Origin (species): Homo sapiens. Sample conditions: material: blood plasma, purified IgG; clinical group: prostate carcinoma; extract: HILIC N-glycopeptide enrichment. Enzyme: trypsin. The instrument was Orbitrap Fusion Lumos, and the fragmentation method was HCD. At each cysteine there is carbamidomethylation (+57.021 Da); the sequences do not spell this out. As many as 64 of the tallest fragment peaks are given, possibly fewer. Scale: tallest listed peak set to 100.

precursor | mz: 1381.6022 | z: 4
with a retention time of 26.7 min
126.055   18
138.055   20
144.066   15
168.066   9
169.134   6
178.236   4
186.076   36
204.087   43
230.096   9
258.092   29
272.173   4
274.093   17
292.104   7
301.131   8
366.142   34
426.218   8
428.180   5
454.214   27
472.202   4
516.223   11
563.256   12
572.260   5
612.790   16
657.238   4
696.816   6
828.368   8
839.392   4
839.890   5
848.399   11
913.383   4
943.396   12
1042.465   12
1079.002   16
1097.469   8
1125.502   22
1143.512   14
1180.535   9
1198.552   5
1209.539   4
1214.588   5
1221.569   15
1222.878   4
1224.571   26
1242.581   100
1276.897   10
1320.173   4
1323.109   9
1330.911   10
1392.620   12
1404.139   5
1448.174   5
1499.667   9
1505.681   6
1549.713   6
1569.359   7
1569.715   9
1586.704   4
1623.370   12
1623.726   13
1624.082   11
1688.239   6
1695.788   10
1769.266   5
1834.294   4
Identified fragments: none
Match: no peptide assigned
Precursor neutral mass: 5522.380 Da